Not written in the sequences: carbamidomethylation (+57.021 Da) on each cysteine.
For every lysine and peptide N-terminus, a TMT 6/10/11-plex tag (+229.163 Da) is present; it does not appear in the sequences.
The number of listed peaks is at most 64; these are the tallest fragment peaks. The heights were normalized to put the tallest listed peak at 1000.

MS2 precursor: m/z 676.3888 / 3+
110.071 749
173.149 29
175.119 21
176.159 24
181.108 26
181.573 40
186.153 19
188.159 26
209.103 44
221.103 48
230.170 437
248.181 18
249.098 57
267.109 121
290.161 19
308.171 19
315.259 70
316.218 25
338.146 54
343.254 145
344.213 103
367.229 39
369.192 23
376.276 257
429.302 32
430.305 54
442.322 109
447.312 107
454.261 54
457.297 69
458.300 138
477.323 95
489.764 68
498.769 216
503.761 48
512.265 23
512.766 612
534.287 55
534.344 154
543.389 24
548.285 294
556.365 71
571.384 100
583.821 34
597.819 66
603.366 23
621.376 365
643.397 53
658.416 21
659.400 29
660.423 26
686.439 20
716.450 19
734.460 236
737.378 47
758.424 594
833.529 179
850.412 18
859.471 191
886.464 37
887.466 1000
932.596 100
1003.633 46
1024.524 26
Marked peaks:
mz,ion
376.276,y1
447.312,y2
534.344,y3
621.376,y4
734.460,y5
833.529,y6
932.596,y7
1003.633,y8
343.254,b1
442.322,b2
556.365,b3
643.397,b4
758.424,b5
887.466,b6
1024.524,b7
512.766,b7++
548.285,b8++
597.819,b9++
429.302,y2-H2O
603.366,y4-H2O
716.450,y5-H2O
503.761,b7-H2O++
315.259,a1
859.471,a6
181.108,int HA-CO
209.103,int HA
249.098,int EH-H2O
267.109,int EH
308.171,int HAV
338.146,int EHA
110.071,imm. H
230.170,tag ion
Leading candidate: IVNSDEHAVVISSAK (99%)
Error: -0.9 ppm | Backbone bonds with an ion: 14 of 14 | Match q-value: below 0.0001 | Precursor neutral mass: 2026.145 Da | Residues the ladder does not order: none

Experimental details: The biological material was derived from Mus musculus. The sample: strain: C57BL/6J background; material: hippocampus; time: postnatal day 20; extract: total proteome (phospho-enrichment flow-through), high-pH reversed-phase fraction; tmt mix: 5 control and 5 Ndr1/2 double knockout hippocampi; fraction: high-pH fraction 4. Cleaved with trypsin. Recorded with HCD fragmentation (instrument: Orbitrap Eclipse).